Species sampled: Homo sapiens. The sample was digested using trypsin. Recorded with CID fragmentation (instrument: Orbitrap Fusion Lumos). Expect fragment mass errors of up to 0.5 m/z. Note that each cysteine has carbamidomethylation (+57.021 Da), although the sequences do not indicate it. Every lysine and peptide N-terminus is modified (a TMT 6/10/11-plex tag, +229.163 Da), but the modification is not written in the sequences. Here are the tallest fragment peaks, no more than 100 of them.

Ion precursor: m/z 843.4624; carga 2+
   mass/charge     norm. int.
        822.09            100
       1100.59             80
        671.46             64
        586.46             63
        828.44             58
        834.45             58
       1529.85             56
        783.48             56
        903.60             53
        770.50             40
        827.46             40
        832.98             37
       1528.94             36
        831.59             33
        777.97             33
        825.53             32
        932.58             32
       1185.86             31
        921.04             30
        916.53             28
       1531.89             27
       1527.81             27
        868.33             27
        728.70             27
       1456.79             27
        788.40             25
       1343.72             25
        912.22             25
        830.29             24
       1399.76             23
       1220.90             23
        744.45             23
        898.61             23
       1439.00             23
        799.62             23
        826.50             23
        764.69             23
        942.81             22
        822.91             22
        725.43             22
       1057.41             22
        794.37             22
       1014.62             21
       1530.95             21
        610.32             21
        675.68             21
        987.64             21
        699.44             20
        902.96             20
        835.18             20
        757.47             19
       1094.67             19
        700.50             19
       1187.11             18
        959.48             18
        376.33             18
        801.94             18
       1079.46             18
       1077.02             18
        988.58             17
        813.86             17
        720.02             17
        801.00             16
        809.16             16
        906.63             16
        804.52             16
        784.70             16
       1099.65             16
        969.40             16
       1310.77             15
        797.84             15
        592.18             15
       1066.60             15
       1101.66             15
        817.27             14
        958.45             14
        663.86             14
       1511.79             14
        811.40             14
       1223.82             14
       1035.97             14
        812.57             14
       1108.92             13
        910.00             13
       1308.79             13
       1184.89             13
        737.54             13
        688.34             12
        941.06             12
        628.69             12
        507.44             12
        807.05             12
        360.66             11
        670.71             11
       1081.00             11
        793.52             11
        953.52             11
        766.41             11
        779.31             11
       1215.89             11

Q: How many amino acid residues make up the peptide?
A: 14 residues long.

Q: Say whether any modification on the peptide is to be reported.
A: None to report.

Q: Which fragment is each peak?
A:
592.18: y5
788.40: y7
916.53: y9
987.64: y10
1100.59: y11
1343.72: y13
586.46: b3
699.44: b4
770.50: b5
898.61: b7
1094.67: b9
1511.79: b13
671.46: a4
834.45: precursor-18^2
1101.66: y11+i

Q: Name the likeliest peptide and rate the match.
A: LQDLAAGPVGSLCR
Conf.: near certain, 99%
Next best: n/a

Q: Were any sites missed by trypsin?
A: Missed cleavages: none.

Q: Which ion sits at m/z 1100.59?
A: What appears at m/z 1100.59 is y11, namely the last 11 residues (LAAGPVGSLCR), charge 1+.